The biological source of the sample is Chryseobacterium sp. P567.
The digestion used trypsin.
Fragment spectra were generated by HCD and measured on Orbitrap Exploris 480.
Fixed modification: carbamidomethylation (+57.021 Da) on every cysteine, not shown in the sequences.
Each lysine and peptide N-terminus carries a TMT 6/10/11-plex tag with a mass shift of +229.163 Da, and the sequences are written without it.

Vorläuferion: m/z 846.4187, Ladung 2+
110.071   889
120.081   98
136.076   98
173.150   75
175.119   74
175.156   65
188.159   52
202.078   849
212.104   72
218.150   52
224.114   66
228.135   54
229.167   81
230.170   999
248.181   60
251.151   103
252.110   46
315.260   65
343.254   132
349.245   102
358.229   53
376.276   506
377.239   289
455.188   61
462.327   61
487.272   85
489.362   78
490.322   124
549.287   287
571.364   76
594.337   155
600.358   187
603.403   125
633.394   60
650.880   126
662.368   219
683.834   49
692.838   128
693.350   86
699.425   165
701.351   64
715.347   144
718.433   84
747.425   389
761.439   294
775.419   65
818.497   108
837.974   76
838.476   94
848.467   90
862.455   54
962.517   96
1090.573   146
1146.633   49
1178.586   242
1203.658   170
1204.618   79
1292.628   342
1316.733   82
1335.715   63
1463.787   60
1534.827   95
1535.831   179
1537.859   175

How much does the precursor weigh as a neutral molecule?
Subtract 1.00728 from the m/z and multiply the result by 2: 1690.823 Da.

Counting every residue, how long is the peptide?
14 amino acid residues.

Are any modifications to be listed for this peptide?
No, none to report.

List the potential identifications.
- GFDIVSGGTDNHLM (0.95)

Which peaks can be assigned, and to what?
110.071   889 Imm-H
120.081   98 Imm-F
136.076   98 none
173.150   75 none
175.119   74 none
175.156   65 none
188.159   52 none
202.078   849 none
212.104   72 none
218.150   52 none
224.114   66 none
228.135   54 none
229.167   81 none
230.170   999 cleaved tag
248.181   60 none
251.151   103 none
252.110   46 none
315.260   65 none
343.254   132 none
349.245   102 none
358.229   53 none
376.276   506 none
377.239   289 none
455.188   61 none
462.327   61 none
487.272   85 none
489.362   78 none
490.322   124 none
549.287   287 b3
571.364   76 none
594.337   155 none
600.358   187 none
603.403   125 none
633.394   60 none
650.880   126 none
662.368   219 b4
683.834   49 none
692.838   128 none
693.350   86 none
699.425   165 none
701.351   64 none
715.347   144 b12^2+
718.433   84 none
747.425   389 none
761.439   294 b5
775.419   65 none
818.497   108 none
837.974   76 none
838.476   94 none
848.467   90 b6
862.455   54 none
962.517   96 b8
1090.573   146 none
1146.633   49 none
1178.586   242 b10
1203.658   170 none
1204.618   79 none
1292.628   342 b11
1316.733   82 none
1335.715   63 none
1463.787   60 none
1534.827   95 none
1535.831   179 none
1537.859   175 none

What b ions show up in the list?
b3, b4, b5, b6, b8, b10, b11 and b12.

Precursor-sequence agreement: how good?
The calculated m/z is 846.4167, so the error is +2.4 ppm.

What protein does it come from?
Serine hydroxymethyltransferase (glyA, A0AAD0YTT6, Chryseobacterium indologenes), residues 309 to 322 (other genes whose proteins hold it: 1).